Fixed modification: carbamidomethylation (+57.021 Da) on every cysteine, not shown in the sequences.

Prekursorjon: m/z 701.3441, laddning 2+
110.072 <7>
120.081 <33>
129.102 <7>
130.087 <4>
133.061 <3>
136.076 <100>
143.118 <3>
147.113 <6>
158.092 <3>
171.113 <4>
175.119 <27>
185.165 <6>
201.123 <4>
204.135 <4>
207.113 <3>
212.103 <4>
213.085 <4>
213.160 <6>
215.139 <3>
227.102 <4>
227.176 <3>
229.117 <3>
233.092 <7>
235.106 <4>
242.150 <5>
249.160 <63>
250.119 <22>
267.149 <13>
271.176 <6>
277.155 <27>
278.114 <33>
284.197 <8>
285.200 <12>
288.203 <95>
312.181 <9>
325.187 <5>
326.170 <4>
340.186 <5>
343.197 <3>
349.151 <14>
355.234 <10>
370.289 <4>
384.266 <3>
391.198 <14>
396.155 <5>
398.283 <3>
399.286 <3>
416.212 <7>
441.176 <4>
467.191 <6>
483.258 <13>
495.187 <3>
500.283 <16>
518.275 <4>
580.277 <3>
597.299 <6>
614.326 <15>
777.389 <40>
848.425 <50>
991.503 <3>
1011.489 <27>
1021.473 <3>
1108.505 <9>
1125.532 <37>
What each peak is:
mz,ion
175.119,y1 +R
288.203,y2 +L
500.283,y4 +PD
614.326,y5 +N
777.389,y6 +Y
848.425,y7 +A
1011.489,y8 +Y
1125.532,y9 +N
277.155,b2 +LY
391.198,b3 +N
158.092,y1-NH3
271.176,y2-NH3
483.258,y4-NH3
597.299,y5-NH3
1108.505,y9-NH3
249.160,a2
201.123,DL-CO internal
207.113,YA-CO internal
212.103,NP internal
213.085,PD internal
229.117,DL internal
235.106,YA internal
250.119,YN-CO internal
278.114,YN internal
326.170,PDL internal
349.151,NYA internal
441.176,YNY internal
136.076,imm. Y
Top hit: LYNYAYNPDLR 99%
Molecular formula: C65H92N16O19; Monoisotopic mass: 1400.6725 Da; Precursor error: +0.8 ppm; Backbone bonds with an ion: 8 of 10; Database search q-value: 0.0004; Precursor neutral mass: 1400.674 Da; Peptide ends: one end was not made by the enzyme; Order not fixed by the main ion series: L1-Y2, P8-D9

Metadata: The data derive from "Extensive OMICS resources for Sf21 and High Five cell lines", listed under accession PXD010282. Species listed for the study: Spodoptera frugiperda and Trichoplusia ni. Recorded for this sample: strain: Sf21; material: cells; extract: tryptic peptides, high pH reversed-phase prefractionated; method: MaxQuant Andromeda peak list, HCD FTMS. Enzyme: trypsin. These are deconvoluted peaks, so an ion of higher charge, the precursor included, can appear at its 1+ m/z.